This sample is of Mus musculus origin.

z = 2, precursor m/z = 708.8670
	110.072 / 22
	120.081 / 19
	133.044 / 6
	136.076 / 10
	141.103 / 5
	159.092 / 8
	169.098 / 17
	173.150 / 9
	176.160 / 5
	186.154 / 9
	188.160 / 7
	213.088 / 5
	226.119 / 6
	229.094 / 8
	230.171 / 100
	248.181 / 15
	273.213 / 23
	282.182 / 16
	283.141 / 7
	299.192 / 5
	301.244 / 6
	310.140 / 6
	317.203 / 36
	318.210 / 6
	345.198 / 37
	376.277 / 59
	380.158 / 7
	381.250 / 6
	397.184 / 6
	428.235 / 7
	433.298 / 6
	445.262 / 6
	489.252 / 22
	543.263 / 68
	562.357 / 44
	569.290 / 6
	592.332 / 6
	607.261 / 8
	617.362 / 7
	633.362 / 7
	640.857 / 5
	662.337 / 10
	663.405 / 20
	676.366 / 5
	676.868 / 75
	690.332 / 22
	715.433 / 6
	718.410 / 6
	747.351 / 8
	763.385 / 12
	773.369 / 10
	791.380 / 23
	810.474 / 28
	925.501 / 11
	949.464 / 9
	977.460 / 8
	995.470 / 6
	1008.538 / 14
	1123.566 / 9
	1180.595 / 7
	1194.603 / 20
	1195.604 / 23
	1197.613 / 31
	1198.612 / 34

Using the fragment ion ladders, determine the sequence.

Converting the precursor at m/z 708.8670 (2+) to neutral mass gives 1415.719 Da.

From a start of water plus a proton (19.018), the y ions read from the C-terminal end:
y1 376.277: +357.259 = K(+229.16)
y2 562.357: +186.080 = W
y3 663.405: +101.048 = T
y4 810.474: +147.069 = F
y5 925.501: +115.027 = tentatively D
Subtracting the last y ion from MH+: 491.23 = a gap that may be D + M(+15.99), or M + M, after taking off the terminal +229.16 (this step gives no order)

b series from the N-terminal end, starting value H+ (1.007):
b1 345.198: +344.191 = D with the terminal +229.16
b3 607.261: +262.063 = a gap that may be D + M(+15.99), or M + M (this step gives no order)

Between the cleavages of b 345.198 and y 925.501, by the precursor mass: 147.04 = M(+15.99)

These steps get as far as (tmt)-DM(ox)[115.027]FTWK(tmt), leaving the gaps open.

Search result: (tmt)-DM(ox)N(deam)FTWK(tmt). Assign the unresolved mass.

The gap of 115.027 is N(deam), calculated 115.027.
Its calculated mass is 1415.716 Da, and the precursor gives 1415.719.

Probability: 99%
Assignments: immonium F at 120.081 | immonium W at 159.092 | cleaved tag at 230.171 | a1 at 317.203 | a1 M+1 at 318.210 | b1 at 345.198 | y1 at 376.277 | b2-CH4SO at 428.235 | b3-CH4SO at 543.263 | y2 at 562.357 | b3 at 607.261 | y3 at 663.405 | parent-CH4SO++ at 676.868 | b4-CH4SO at 690.332 | b5-CH4SO at 791.380 | y4 at 810.474 | y5 at 925.501 | b6-CH4SO at 977.460 | y6-CH4SO at 1008.538